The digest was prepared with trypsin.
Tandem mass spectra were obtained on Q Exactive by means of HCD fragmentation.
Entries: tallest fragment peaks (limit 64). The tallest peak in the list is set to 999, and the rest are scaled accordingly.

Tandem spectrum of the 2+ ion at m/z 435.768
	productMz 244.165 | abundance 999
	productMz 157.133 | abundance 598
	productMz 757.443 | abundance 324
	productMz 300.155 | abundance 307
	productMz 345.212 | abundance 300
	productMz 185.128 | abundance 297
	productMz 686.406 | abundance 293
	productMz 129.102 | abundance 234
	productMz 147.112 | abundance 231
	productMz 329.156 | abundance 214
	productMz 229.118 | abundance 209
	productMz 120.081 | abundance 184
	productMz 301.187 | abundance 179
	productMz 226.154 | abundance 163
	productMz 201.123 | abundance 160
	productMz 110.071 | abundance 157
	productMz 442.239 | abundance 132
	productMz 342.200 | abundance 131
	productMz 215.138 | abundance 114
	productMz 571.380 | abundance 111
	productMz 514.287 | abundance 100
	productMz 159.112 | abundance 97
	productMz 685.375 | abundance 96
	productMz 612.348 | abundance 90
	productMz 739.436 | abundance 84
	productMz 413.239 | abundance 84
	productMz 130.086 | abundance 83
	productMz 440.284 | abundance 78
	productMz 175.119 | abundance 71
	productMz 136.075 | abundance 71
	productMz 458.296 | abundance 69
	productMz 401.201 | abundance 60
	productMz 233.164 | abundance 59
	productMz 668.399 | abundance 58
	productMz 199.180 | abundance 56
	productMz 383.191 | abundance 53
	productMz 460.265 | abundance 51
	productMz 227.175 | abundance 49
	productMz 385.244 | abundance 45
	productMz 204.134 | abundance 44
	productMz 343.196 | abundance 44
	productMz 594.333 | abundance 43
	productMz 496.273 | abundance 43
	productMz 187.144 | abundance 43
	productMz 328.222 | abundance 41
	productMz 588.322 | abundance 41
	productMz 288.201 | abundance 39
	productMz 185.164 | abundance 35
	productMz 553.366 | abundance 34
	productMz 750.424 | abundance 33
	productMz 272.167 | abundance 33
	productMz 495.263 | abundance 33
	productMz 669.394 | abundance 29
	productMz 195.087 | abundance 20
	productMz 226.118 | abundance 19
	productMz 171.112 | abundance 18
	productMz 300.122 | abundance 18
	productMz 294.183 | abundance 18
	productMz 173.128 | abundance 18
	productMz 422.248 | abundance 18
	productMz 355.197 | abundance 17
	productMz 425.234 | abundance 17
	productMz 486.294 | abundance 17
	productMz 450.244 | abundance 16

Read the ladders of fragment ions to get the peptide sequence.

Precursor record: m/z 435.768 | charge 2+ | neutral mass 869.521 Da.

Starting from water plus a proton (19.018), the y series reads from the C-terminus:
y1 147.112: +128.094 = K
y2 244.165: +97.053 = P
y3 345.212: +101.047 = T
y4 458.296: +113.084 = L/I
y5 571.380: +113.084 = L/I
y6 686.406: +115.026 = D
y7 757.443: +71.037 = A
Remainder from the last y ion to MH+: 113.09 = L/I

Start at 1.007 (a proton) and follow the b series from the N-terminus:
b2 185.128: +184.121 = possibly A + L/I (order not shown)
b3 300.155: +115.027 = D
b4 413.239: +113.084 = L/I

This spectrum was matched to IADILTPK, which has a computed mass of 869.522 Da. The ladders do not distinguish L from I.

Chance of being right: 0.99
Peak annotations:
147.112  y1
244.165  y2
345.212  y3
458.296  y4
571.380  y5
686.406  y6
757.443  y7
185.128  b2
300.155  b3
413.239  b4
129.102  y1-H2O
130.086  y1-NH3
226.154  y2-H2O
440.284  y4-H2O
553.366  y5-H2O
668.399  y6-H2O
739.436  y7-H2O
157.133  a2
385.244  a4
187.144  internal LT-CO
199.180  internal IL-CO
201.123  internal DI-CO
215.138  internal LT
227.175  internal IL
229.118  internal DI
328.222  internal ILT
342.200  internal DIL